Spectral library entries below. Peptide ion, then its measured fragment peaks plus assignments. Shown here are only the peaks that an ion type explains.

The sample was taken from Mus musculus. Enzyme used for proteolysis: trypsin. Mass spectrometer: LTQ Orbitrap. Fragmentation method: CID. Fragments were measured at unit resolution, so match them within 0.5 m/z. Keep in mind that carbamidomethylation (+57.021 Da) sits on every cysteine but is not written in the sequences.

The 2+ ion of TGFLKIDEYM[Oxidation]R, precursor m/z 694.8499
842.4 = 100 "y6"
306.1 = 50 "b3"
729.5 = 46 "y5"
843.4 = 44 "y6+i"
660.5 = 44 "b6"
970.5 = 41 "y7"
614.3 = 37 "y4"
775.4 = 33 "b7"
419.2 = 27 "b4"
615.4 = 20 "y4+i"
730.3 = 17 "y5+i"
971.6 = 16 "y7+i"
661.4 = 16 "b6+i"
485.2 = 13 "y3"
904.6 = 13 "b8"
547.4 = 12 "b5"
1083.7 = 8 "y8"
642.3 = 7 "b6-H2O"
529.4 = 6 "b5-H2O"
905.5 = 5 "b8+i"
420.2 = 4 "b4+i"
401.4 = 4 "b4-H2O"
632.5 = 4 "a6"
Match probability: 99%

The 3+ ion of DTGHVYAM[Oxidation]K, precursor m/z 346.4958
411.3 = 100 "b4 or y7²⁺"
492.3 = 46 "b5-H2O"
189.0 = 42 "a2"
217.1 = 42 "b2"
337.5 = 21 "b6²⁺"
365.2 = 17 "y3"
314.1 = 11 "y5²⁺"
528.4 = 9 "y4"
340.6 = 8 "prec-H2O³⁺"
147.1 = 5 "y1"
493.2 = 4 "b5-H2O+i"
Match probability: 98%